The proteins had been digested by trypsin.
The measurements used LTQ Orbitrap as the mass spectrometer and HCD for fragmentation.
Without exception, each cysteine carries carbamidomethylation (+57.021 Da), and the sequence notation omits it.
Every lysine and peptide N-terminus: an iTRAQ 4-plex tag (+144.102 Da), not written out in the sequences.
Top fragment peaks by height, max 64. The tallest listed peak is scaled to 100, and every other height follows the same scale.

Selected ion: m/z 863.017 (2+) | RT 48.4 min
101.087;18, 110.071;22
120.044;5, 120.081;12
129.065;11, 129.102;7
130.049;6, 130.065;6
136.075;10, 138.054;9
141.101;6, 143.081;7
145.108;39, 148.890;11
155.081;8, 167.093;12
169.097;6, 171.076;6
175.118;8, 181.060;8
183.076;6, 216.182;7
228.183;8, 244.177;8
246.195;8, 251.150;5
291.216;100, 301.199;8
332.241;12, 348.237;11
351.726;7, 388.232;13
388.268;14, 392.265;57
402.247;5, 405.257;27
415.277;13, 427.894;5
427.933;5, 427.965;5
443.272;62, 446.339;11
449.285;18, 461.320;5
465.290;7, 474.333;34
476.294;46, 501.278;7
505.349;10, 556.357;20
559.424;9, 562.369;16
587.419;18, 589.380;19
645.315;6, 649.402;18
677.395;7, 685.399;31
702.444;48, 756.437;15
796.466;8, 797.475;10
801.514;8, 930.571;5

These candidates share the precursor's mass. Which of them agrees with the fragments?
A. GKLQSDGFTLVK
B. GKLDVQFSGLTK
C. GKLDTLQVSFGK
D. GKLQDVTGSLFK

B
Count the b and y ions that match: 3 for A, 11 for B, 5 for C and 5 for D.

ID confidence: almost certain
Ions assigned: 120.08 imm F; 291.22 y1; 392.27 y2; 446.34 a2; 465.29 b6^2; 474.33 b2; 505.35 y3; 559.42 a3; 562.37 y4; 587.42 b3; 649.40 y5; 685.40 b4-17; 702.44 b4; 796.47 y6; 801.51 b5